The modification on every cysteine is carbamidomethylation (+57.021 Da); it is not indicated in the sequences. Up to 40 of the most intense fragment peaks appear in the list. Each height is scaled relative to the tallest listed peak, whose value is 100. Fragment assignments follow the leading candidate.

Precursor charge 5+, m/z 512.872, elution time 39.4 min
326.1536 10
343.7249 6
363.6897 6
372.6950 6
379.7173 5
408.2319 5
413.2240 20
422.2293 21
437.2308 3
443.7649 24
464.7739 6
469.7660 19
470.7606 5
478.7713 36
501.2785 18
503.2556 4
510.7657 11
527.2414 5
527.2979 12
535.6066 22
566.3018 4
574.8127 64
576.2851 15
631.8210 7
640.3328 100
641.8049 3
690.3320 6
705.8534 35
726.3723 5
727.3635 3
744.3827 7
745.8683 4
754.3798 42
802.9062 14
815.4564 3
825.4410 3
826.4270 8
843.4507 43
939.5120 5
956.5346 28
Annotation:
m/z 326.1536: PPM internal
m/z 343.7249: y5++
m/z 363.6897: b6-H2O++
m/z 372.6950: b6++
m/z 413.2240: b7-H2O++
m/z 422.2293: b7++
m/z 443.7649: y7++
m/z 469.7660: b8-H2O++
m/z 478.7713: b8++
m/z 501.2785: y8++
m/z 503.2556: y12+++
m/z 527.2414: b4-NH3
m/z 527.2979: b9++
m/z 535.6066: y13+++
m/z 566.3018: y9-NH3++
m/z 574.8127: y9++
m/z 631.8210: y10-NH3++
m/z 640.3328: y10++
m/z 705.8534: y11++
m/z 726.3723: b6-H2O
m/z 727.3635: b6-NH3
m/z 744.3827: b6
m/z 745.8683: y12-NH3++
m/z 754.3798: y12++
m/z 802.9062: y13++
m/z 815.4564: a7
m/z 825.4410: b7-H2O
m/z 826.4270: b7-NH3
m/z 843.4507: b7
m/z 939.5120: b8-NH3
m/z 956.5346: b8
Possible identities:
#1 QMRQLSVIPPMMFDAEQRRVK 0.99
Modified residues: none
Calculated mass: 2559.3236 Da
Backbone bonds with an ion: 10 of 20
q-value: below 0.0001
Neutral mass: 2559.324 Da
Order not shown by the fragments: Q1-S6, A15-E16, Q17-K21

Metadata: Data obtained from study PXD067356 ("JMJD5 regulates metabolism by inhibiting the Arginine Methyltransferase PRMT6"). Species in the dataset: Homo sapiens and Mus musculus. Digestion protease: trypsin. Measured on Orbitrap Fusion Lumos (HCD).